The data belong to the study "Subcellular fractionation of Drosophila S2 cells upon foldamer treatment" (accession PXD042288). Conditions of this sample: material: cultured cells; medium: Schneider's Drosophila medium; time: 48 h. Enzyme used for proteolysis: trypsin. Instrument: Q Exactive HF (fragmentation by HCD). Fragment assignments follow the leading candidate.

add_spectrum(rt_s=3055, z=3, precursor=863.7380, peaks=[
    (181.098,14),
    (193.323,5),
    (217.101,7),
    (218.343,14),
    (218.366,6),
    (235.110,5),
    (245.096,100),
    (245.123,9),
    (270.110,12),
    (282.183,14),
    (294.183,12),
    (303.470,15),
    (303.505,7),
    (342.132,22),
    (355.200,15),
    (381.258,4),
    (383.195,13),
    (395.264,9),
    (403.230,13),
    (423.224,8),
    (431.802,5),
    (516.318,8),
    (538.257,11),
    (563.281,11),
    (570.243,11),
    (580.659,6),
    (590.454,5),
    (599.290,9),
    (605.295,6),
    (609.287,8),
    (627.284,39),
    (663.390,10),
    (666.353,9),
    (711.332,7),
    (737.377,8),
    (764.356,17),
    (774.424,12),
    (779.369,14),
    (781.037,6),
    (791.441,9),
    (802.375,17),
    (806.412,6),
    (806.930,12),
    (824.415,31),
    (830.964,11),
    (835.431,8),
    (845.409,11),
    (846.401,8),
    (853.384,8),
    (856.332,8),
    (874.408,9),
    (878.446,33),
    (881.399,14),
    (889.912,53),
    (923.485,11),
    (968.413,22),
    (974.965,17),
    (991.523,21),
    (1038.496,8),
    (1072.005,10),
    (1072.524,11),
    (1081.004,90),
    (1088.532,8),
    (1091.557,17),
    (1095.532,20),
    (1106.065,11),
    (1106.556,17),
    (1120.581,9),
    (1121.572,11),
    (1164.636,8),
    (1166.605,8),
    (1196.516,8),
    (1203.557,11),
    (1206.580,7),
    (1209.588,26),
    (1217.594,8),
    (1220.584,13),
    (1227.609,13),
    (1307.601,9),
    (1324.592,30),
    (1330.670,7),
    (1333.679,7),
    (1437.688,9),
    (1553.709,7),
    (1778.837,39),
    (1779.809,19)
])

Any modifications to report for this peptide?
Yes. Mods: oxidation on M4.

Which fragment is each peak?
{"y2 +FK": 294.183, "y3 +E": 423.224, "y4 +D": 538.257, "y5 +K": 666.353, "y6 +A": 737.377, "y7 +S": 824.415, "y8 +V": 923.485, "y9 +D": 1038.496, "y10 +G": 1095.532, "y11 +N": 1209.588, "y11²⁺": 605.295, "y12 +D": 1324.592, "y13 +I": 1437.688, "y16 +PED": 1778.837, "y16²⁺": 889.912, "y18²⁺ +GL": 974.965, "y20²⁺ +PD": 1081.004, "b3 +ALP": 282.183, "y7-H2O": 806.412, "y16-NH3²⁺": 881.399, "y20-H2O²⁺": 1072.005, "b11-CH4SO": 1088.532, "internal PDG": 270.110, "internal PED": 342.132, "internal PDGL": 383.195, "internal PEDID": 570.243, "internal PDGLPE": 609.287, "internal PM(ox)PDGL": 627.284}

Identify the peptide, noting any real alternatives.
- ALPM(ox)PDGLPEDIDNGDVSAKDEFK (99%)

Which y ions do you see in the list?
y2, y3, y4, y5, y6, y7, y8, y9, y10, y11, y12, y13, y16, y18 and y20.

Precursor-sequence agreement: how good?
Theoretical m/z 863.7390; mass error -1.2 ppm.

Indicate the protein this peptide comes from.
Eukaryotic translation elongation factor 2 (eEF2, P13060), residues 592 to 615.

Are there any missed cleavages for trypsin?
Missed after K20; count 1.